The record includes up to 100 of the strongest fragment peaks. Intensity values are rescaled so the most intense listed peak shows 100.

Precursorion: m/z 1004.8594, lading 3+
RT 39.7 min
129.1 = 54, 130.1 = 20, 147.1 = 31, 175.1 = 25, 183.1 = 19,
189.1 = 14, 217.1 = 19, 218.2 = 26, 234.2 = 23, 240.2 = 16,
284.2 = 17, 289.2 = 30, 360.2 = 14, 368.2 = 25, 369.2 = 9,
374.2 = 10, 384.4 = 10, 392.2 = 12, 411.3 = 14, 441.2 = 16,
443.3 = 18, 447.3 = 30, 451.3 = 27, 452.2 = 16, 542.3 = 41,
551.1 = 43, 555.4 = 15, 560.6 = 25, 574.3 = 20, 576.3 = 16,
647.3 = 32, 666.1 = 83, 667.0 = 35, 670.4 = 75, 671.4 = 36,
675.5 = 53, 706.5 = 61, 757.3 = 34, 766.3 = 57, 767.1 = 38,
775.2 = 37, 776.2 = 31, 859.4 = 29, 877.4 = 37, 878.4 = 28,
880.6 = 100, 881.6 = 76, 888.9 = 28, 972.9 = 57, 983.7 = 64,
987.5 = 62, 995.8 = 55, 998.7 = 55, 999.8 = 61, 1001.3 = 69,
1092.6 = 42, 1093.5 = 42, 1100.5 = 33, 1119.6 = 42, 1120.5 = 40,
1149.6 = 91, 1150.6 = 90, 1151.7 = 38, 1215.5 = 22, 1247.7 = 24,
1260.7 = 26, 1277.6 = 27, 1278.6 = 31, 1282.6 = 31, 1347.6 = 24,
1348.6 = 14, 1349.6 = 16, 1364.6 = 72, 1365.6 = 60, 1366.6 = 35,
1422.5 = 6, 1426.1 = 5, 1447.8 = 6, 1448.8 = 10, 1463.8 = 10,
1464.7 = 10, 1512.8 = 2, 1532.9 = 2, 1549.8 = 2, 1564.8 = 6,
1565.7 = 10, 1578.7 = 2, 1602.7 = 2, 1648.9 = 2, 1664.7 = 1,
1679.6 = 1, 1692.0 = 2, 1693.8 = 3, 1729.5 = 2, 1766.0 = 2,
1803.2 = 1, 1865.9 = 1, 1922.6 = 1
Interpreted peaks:
147.1,y1 +K
218.2,y2 +A
289.2,y3 +A
360.2,y4 +A
447.3,y5 +S
576.3,y6 +E
647.3,y7 +A
877.4,y9 +TE
1092.6,y11 +SQ
1149.6,y12 +G
1277.6,y13 +Q
1364.6,y14 +S
1463.8,y15 +V
1564.8,y16 +T
443.3,b5
542.3,b6 +V
670.4,b7 +Q
384.4,b8^2 +P
880.6,b9 +L
441.2,b9^2
1119.6,b12 +PAA
560.6,b12^2
1247.7,b13 +Q
1447.8,b15 +TV
775.2,b16^2 +T
129.1,y1-18
1347.6,y14-17
998.7,p-18^3
671.4,b7 isotope
1348.6,y14-17 isotope
1365.6,y14 isotope
1464.7,y15 isotope
Sequences that fit:
1) KGTGVVQPLPAAQTVTVSQGSQTEAESAAAK with an M+1 precursor, leaning
2) KGTGVVQPLPAAQ[Deamidated]TVTVSQGSQTEAESAAAK, doubtful
The extra dalton could be deamidation or an isotope peak.
Measured neutral mass: 3011.556 Da (M+1 peak)

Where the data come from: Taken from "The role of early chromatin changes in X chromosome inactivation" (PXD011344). Organism(s): Mus musculus. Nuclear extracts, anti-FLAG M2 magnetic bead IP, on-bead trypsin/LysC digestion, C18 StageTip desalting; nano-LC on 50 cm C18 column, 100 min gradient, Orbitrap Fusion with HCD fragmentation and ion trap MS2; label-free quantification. Sample conditions: strain: TX1072 female embryonic stem cell line or derived clone; material: embryonic stem cell nuclear extract; extract: anti-FLAG immunoprecipitation, on-bead digest. Protein cleavage by trypsin. Mass spectrometer: Orbitrap Fusion. Fragmentation method: HCD. MS2 resolution: low (0.5 m/z tolerance).